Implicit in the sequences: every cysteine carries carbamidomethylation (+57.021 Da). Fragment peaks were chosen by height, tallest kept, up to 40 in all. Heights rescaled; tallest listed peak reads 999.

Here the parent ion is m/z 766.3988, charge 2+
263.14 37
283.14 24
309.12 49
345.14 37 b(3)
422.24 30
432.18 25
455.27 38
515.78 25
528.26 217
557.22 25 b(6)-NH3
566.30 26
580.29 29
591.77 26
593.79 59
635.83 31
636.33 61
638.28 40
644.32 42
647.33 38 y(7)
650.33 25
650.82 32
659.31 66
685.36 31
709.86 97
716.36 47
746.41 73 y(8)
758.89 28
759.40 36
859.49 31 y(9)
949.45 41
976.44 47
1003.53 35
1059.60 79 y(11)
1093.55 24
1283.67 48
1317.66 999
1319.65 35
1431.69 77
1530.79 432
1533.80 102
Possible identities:
* TENGATVLVSLDGAGK [0.90]
PTMs: none | Elemental formula: C64H110N18O25 | Mass error: -3.9 ppm | Matched intensity: 9% | Order taken from the database: T1-N3, G4-A5, T6-V7, S10-K16

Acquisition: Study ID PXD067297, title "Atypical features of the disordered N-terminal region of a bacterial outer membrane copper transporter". This one is from Caulobacter vibrioides NA1000. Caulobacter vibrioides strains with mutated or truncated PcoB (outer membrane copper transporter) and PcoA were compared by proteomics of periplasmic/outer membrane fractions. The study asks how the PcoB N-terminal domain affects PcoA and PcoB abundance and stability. Conditions of this sample: strain: NA1000; medium: PYE. Peptides were generated by digestion with trypsin. Instrument = timsTOF Pro.